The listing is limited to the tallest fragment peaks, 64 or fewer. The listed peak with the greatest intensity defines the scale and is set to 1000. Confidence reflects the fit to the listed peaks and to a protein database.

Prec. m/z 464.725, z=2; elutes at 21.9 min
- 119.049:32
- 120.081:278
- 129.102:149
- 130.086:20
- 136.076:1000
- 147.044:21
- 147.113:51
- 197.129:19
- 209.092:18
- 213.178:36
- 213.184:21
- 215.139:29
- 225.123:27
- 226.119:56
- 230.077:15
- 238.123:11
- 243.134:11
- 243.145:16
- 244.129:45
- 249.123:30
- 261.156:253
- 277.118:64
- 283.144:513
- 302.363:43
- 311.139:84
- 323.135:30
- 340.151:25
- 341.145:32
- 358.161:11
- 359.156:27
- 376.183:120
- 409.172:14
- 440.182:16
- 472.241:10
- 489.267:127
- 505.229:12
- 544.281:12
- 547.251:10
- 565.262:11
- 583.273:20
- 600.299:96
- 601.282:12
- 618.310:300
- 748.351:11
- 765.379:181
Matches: {"YFELDNK": 0.99}
PTMs: none | Chemical formula: C43H61N9O14 | Calculated mass: 927.4338 Da | Intensity explained: 90% | Cleavages seen: 6 of 6 | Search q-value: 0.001 | Observed mass: 927.435 Da | Residues whose order the peaks leave open: none
Assigned peaks:
- 119.049:32 unknown
- 120.081:278 imm F
- 129.102:149 y1-H2O
- 130.086:20 y1-NH3
- 136.076:1000 imm Y
- 147.044:21 unknown
- 147.113:51 y1
- 197.129:19 unknown
- 209.092:18 unknown
- 213.178:36 unknown
- 213.184:21 unknown
- 215.139:29 int EL-CO
- 225.123:27 int EL-H2O
- 226.119:56 unknown
- 230.077:15 int DN
- 238.123:11 unknown
- 243.134:11 int EL
- 243.145:16 y2-H2O
- 244.129:45 y2-NH3
- 249.123:30 int FE-CO
- 261.156:253 y2
- 277.118:64 int FE
- 283.144:513 a2
- 302.363:43 unknown
- 311.139:84 b2
- 323.135:30 unknown
- 340.151:25 int ELD-H2O
- 341.145:32 unknown
- 358.161:11 int ELD
- 359.156:27 y3-NH3
- 376.183:120 y3
- 409.172:14 unknown
- 440.182:16 b3
- 472.241:10 y4-NH3
- 489.267:127 y4
- 505.229:12 int FELD
- 544.281:12 unknown
- 547.251:10 unknown
- 565.262:11 unknown
- 583.273:20 unknown
- 600.299:96 y5-H2O
- 601.282:12 y5-NH3
- 618.310:300 y5
- 748.351:11 y6-NH3
- 765.379:181 y6

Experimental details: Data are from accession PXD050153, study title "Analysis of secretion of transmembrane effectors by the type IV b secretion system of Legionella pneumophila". The specimen is from Legionella pneumophila. Digestion was done with trypsin. Which instrument and fragmentation? Q Exactive and HCD.